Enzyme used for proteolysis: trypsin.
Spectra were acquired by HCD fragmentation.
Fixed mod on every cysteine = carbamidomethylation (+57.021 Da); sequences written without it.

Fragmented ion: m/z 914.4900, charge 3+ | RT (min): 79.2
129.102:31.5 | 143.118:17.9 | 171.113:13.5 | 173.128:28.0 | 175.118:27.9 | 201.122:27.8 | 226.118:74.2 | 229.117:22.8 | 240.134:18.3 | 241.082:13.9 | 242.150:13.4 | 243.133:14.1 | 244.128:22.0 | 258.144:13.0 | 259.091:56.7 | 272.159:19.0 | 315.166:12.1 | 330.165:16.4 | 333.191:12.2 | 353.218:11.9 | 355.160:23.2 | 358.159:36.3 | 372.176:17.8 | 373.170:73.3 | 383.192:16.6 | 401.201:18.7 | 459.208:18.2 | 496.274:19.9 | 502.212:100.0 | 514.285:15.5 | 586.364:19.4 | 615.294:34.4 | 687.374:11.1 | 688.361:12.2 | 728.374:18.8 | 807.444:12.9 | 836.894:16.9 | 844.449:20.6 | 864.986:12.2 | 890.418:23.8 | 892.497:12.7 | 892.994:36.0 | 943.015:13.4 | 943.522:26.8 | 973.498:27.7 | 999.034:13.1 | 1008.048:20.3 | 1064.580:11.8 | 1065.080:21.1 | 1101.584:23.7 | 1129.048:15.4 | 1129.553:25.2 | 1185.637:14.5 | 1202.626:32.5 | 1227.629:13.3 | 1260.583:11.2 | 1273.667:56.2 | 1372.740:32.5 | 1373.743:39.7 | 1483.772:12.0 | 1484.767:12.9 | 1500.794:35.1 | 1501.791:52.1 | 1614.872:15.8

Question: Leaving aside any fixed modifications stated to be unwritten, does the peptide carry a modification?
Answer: Yes, specifically carbamylation on the N-terminus.

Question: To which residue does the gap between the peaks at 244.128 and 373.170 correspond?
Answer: Gap 129.042: glutamate (E), residue mass 129.043.

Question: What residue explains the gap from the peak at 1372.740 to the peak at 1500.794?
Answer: Spacing 128.054 -> glutamine (Q), residue mass 128.059.

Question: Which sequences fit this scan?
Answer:
1) [Carbamyl]-TVEELLETGLIQVATKEEELNAIR [99%]

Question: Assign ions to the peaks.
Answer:
143.118 internal GL-CO
171.113 internal GL
175.118 y1
201.122 internal VE-CO
226.118 b2-H2O
229.117 internal VE
240.134 internal KE-H2O
241.082 internal EE-H2O
242.150 internal IQ
243.133 internal EL
244.128 b2
258.144 internal KE
259.091 internal EE
272.159 internal TGL
355.160 b3-H2O
358.159 internal VEE
372.176 internal EEL
373.170 b3
401.201 internal LETG
502.212 b4
586.364 y5
615.294 b5
728.374 b6
807.444 y14++
844.449 y7
892.497 y16++
943.015 y17++
943.522 y17++ isotope
973.498 y8
999.034 y18-NH3++
1101.584 y9
1202.626 y10
1227.629 b22++
1273.667 y11
1372.740 y12
1373.743 y12 isotope
1483.772 y13-NH3
1484.767 y13-NH3 isotope
1500.794 y13
1501.791 y13 isotope

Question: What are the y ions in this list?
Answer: y1, y5, y7, y8, y9, y10, y11, y12, y13, y14, y16 and y17.

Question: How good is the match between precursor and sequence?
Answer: Calculated m/z: 914.4904; error: -0.5 ppm.

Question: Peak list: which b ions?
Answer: b2, b3, b4, b5, b6 and b22.